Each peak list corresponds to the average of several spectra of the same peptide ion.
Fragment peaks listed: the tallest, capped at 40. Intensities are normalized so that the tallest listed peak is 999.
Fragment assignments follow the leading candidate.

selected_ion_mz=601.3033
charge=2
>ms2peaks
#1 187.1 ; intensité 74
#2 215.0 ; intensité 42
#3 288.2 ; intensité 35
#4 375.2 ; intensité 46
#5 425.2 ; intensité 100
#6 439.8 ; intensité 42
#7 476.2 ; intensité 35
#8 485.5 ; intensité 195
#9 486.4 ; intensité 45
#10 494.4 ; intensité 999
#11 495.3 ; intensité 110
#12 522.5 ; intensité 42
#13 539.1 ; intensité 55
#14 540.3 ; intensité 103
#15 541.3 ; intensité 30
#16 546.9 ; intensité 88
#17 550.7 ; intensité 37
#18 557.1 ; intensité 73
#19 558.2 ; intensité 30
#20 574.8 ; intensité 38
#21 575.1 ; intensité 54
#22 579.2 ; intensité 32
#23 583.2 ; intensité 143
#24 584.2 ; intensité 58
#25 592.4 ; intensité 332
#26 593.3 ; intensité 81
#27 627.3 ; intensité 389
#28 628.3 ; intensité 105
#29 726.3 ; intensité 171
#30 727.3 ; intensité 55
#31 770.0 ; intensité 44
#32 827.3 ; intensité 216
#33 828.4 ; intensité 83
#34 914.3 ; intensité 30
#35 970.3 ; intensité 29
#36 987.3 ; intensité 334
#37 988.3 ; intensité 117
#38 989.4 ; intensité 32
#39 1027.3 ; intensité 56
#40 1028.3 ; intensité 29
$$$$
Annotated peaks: y8^2 = 494.4, y5 = 627.3, y8 = 987.3, prec-18^2 = 592.4, y7 = 827.3, y6 = 726.3, y8 M+1 = 988.3, y5 M+1 = 628.3, y4 = 540.3, y3 = 425.2, y7 M+1 = 828.4, a2 = 187.1, b5-18 = 557.1, b9 = 1027.3, y6 M+1 = 727.3, b5 = 575.1, b3 = 375.2, b2 = 215.0, y9^2 = 550.7, b4 = 476.2, y2 = 288.2, b5-18 M+1 = 558.2, y4 M+1 = 541.3, b8 = 914.3, b9 M+1 = 1028.3, y8-17 = 970.3
Top hit: TIC[Carbamidomethyl]TVSDHIR, very high
PTMs: carbamidomethylation on C3; Molecular formula: C49H84N16O17S; Protein match: Purine nucleoside phosphorylase DeoD-type (deoD, P0ABP8); Location: 199-208; Organism: Escherichia coli; Order not fixed by the main ion series: none

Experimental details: Organism of origin: Escherichia coli. Which fragmentation method? CID. Expect fragment mass errors of up to 0.5 m/z.